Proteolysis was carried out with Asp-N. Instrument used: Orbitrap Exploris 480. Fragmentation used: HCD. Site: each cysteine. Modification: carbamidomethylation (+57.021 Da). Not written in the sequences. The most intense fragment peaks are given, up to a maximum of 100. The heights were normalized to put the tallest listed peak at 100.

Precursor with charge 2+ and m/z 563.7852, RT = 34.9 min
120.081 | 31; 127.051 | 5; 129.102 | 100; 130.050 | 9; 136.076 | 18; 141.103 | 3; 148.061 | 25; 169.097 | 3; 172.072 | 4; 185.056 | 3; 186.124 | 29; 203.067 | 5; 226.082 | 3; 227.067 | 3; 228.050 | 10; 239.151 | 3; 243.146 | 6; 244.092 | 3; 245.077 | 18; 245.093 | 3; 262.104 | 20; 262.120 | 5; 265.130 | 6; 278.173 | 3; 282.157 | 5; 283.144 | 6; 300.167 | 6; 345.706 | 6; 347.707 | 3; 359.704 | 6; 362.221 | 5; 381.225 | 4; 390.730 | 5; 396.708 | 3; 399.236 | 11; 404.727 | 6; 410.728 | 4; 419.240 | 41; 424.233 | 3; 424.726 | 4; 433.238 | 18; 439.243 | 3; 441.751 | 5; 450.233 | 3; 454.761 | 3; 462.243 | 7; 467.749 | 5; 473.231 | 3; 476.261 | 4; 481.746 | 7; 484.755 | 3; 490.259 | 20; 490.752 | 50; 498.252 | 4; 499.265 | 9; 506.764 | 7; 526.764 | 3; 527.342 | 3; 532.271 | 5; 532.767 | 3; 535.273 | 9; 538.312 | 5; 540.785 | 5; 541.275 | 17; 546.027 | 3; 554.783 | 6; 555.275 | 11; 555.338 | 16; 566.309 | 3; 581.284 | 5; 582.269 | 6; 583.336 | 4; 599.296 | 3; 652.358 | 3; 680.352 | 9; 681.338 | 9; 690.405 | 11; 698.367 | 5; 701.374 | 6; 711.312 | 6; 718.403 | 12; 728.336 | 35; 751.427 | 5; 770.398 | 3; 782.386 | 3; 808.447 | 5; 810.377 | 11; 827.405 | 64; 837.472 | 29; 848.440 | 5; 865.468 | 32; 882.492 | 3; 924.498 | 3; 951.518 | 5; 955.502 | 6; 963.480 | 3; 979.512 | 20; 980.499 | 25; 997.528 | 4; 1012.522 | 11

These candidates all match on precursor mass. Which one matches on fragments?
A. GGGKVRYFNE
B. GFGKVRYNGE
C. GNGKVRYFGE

A, GGGKVRYFNE.

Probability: 99%
Matched peaks:
120.081: Imm-F
130.050: y1-H2O
136.076: Imm-Y
148.061: y1
172.072: b3
186.124: int GK
243.146: int GGK
244.092: y2-H2O
245.077: y2-NH3
262.104: y2
262.120: int FN
278.173: b6 2+
282.157: b4-H2O
283.144: b4-NH3
300.167: b4
359.704: b7 2+
381.225: b5-H2O
399.236: b5
419.240: int VRY
424.233: b8-H2O 2+
424.726: b8-NH3 2+
433.238: b8 2+
481.746: b9-NH3 2+
490.259: b9 2+
498.252: y8-NH3 2+
506.764: y8 2+
526.764: y9-NH3 2+
527.342: a6
535.273: y9 2+
538.312: b6-NH3
554.783: p-H2O 2+
555.275: p-NH3 2+
555.338: b6
566.309: int VRYF
581.284: int RYFN
690.405: a7
701.374: b7-NH3
711.312: y5-NH3
718.403: b7
728.336: y5
810.377: y6-NH3
827.405: y6
837.472: a8
848.440: b8-NH3
865.468: b8
951.518: a9
955.502: y7
979.512: b9
1012.522: y8